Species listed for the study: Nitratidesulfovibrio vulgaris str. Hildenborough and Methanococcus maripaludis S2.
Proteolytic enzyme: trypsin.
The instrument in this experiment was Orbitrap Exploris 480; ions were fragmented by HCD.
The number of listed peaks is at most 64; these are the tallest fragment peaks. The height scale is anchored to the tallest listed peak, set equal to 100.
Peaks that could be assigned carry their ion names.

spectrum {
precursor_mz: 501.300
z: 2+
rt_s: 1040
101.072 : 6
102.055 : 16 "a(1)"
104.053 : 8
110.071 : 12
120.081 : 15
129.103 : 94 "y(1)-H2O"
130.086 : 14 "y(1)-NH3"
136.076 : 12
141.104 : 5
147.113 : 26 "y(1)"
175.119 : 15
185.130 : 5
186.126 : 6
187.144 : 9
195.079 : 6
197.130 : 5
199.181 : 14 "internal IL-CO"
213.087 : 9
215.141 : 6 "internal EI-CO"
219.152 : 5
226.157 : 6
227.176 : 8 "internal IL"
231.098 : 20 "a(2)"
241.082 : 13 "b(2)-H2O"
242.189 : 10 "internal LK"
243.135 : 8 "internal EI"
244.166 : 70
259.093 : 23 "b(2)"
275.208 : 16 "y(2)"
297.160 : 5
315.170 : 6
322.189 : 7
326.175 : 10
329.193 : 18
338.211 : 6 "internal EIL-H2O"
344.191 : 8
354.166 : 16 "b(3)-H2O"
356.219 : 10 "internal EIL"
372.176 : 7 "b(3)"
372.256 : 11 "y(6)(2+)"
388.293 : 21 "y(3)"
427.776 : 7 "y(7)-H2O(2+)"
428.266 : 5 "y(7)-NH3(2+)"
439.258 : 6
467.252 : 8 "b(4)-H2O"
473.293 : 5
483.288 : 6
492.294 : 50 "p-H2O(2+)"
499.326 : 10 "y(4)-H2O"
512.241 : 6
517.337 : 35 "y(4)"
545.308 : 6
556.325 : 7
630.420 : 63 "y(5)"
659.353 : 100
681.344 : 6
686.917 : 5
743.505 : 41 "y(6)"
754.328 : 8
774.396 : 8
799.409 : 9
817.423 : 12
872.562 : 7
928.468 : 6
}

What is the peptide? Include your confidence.
EEILELKK
How sure: firm

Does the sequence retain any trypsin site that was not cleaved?
1 left uncut: after K7.

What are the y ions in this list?
y1, y2, y3, y4, y5 and y6.

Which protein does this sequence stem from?
3-isopropylmalate dehydratase large subunit (dmdA_1, A0A2L1CBJ2, Methanococcus maripaludis), residues 240 to 247 (not unique: other genes encoding it, 1).

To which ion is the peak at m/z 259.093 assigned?
The signal at m/z 259.093 corresponds to b(2), namely the first 2 residues (EE), charge 1+.